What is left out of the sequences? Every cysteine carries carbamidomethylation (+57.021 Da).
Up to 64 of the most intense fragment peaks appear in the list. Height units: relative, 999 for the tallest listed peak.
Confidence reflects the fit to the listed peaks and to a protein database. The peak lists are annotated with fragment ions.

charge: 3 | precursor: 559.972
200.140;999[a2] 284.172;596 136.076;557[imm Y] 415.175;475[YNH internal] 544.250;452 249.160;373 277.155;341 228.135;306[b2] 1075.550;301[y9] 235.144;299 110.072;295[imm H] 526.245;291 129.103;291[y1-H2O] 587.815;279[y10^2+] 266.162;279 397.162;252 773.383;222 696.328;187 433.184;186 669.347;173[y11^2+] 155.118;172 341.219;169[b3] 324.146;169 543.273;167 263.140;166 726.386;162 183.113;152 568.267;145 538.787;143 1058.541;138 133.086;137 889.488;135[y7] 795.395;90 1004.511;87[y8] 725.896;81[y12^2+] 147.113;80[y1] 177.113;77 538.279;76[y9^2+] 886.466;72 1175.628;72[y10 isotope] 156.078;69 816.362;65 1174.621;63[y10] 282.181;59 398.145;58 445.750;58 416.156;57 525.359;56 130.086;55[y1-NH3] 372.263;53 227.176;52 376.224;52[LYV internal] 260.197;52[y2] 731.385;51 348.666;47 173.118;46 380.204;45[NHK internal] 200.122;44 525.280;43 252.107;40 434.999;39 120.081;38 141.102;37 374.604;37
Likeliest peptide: NLLYVADSYNHKIK
ID confidence: 99%
Modified residues: none
Calculated monoisotopic mass: 1676.8886 Da
From protein: NHL repeat-containing protein 2 (NHLRC2, Q8NBF2)
Position in protein: 487-500
Taxon: Homo sapiens
Measured neutral mass: 1676.894 Da
Residues whose order the peaks leave open: N1-L2, S8-K12

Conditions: Biological source: Homo sapiens. The protease here was trypsin. Spectra were acquired by HCD fragmentation.